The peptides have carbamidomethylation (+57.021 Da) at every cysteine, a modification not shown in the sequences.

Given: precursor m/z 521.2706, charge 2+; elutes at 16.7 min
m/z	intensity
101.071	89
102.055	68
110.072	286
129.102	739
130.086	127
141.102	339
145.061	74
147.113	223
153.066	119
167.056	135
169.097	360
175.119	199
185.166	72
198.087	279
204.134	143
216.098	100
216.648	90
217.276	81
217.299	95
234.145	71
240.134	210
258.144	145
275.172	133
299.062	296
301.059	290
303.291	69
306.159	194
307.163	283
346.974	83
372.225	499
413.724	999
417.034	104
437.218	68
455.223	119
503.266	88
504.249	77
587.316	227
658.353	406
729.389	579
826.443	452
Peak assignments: 147.113: y1, 204.134: y2, 275.172: y3, 372.225: y4, 587.316: y6, 658.353: y7, 729.389: y8, 826.443: y9, 413.724: y9 2+, 145.061: b2, 216.098: b3, 455.223: b6, 129.102: y1-H2O, 130.086: y1-NH3, 258.144: y3-NH3, 198.087: b3-H2O, 437.218: b6-H2O, 141.102: int AP-CO, 169.097: int AP, 240.134: int APA, 101.071: immonium Q
Suggested sequence: GSAPAASQPAGK
Estimated probability: 0.99
Elemental formula: C43H72N14O16; Theoretical neutral mass: 1040.5251 Da; Error: +1.5 ppm; From protein: Protein bassoon (BSN, Q9UPA5); Protein's organism: Homo sapiens; Precursor neutral mass: 1040.527 Da; Residues whose order the peaks leave open: G1-S2, S7-Q8

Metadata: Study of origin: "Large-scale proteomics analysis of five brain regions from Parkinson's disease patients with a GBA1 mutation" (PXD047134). This sample is of Homo sapiens origin. Experimental condition: material: brain tissue; clinical group: idiopathic Parkinson's disease. Enzymatic digestion was performed using trypsin. Which instrument and fragmentation? Q Exactive HF and HCD.